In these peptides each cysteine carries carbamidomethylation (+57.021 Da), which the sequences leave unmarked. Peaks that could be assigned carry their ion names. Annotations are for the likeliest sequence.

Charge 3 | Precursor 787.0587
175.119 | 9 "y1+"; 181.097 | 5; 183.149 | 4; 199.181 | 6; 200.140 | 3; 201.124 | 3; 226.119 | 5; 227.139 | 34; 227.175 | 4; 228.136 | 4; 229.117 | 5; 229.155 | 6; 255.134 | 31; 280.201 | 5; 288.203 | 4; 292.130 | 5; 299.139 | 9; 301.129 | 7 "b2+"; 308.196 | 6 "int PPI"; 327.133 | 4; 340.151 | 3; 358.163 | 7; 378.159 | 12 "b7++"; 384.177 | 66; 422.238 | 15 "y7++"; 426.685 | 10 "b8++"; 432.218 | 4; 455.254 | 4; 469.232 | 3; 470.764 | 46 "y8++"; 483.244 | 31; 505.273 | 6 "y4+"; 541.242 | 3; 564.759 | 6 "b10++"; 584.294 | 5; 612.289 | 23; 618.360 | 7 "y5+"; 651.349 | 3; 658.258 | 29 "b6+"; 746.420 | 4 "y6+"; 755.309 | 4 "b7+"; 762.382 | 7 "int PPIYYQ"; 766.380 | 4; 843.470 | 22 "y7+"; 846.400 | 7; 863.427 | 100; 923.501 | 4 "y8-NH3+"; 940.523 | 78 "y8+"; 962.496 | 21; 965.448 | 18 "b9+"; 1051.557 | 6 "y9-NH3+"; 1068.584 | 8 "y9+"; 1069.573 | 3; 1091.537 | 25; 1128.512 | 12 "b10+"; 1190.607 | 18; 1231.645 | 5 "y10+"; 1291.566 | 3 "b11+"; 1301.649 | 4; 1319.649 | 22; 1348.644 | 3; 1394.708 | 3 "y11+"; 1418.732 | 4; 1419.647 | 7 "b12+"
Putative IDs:
* YHN[Deamidated]GGQPPIYYQPPQITQTR - 90%
Chemical formula: C107H155N29O32
Monoisotopic mass: 2358.1393 Da
Intensity explained: 40%
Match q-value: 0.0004
Taxon: Caenorhabditis elegans
Neutral mass: 2358.154 Da
Order taken from the database: Y1-H2, N3-Q6, T17-T19

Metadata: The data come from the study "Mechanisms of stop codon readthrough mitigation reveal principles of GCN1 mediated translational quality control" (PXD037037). Species in the dataset: Caenorhabditis elegans and Homo sapiens. Peptides were generated by digestion with trypsin. The measurements used Q Exactive HF as the mass spectrometer and HCD for fragmentation.